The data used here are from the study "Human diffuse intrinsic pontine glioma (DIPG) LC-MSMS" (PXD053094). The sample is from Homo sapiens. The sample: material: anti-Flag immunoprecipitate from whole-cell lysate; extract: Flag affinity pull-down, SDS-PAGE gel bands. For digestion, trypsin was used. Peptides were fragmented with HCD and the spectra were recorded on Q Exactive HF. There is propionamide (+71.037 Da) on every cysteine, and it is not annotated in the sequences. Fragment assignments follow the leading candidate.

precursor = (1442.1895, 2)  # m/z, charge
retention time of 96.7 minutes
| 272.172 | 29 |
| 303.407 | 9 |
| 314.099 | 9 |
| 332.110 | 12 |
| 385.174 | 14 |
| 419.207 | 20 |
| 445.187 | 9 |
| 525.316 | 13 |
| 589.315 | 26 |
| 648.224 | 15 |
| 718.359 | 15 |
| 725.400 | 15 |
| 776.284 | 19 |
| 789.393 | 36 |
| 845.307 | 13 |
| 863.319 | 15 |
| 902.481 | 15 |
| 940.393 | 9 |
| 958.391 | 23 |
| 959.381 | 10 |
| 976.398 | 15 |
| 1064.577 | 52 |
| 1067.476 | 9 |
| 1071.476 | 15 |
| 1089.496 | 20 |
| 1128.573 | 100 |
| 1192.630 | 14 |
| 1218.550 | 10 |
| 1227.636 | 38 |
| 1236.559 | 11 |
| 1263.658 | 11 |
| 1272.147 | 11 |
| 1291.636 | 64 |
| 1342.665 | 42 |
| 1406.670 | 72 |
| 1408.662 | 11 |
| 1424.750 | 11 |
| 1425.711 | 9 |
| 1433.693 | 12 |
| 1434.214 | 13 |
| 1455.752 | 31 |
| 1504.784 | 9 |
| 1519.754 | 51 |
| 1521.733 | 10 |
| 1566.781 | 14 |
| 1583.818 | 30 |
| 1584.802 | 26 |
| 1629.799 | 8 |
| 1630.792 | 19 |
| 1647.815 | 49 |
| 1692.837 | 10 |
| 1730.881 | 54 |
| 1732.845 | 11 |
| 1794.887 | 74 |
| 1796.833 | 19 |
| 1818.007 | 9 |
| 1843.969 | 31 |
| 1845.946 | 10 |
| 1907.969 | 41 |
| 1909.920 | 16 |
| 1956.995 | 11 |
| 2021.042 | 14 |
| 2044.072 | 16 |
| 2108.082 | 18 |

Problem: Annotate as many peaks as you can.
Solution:
272.17 y2
314.10 b3-H2O
332.11 b3
419.21 y3
445.19 int(MGQQ)
525.32 y5-CH4SO
589.32 y5
648.22 b6
718.36 y6
725.40 y7-CH4SO
776.28 b7
789.39 y7
845.31 b8-H2O
863.32 b8
902.48 y8
958.39 b9-H2O
959.38 b9-NH3
976.40 b9
1064.58 y10-CH4SO
1071.48 b10-H2O
1089.50 b10
1128.57 y10
1218.55 b11-H2O
1227.64 y11-CH4SO
1236.56 b11
1291.64 y11
1342.67 y12-CH4SO
1406.67 y12
1433.69 p-NH3++
1455.75 y13-CH4SO
1519.75 y13
1583.82 y14-CH4SO
1629.80 y14-H2O
1630.79 y14-NH3
1647.82 y14
1730.88 y15-CH4SO
1794.89 y15
1843.97 y16-CH4SO
1907.97 y16
2021.04 y17
2044.07 y18-CH4SO
2108.08 y18

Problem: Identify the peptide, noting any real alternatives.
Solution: DSEMGQQSLLFQIDYPEIAEGIM(ox)PR (very high, 99%)

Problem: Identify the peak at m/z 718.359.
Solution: The peak at m/z 718.359 belongs to y6, i.e. the last 6 residues (EGIMPR), charge 1+.

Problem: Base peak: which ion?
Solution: You are looking at y10 at m/z 1128.573, which corresponds to the last 10 residues (PEIAEGIMPR), charge 1+.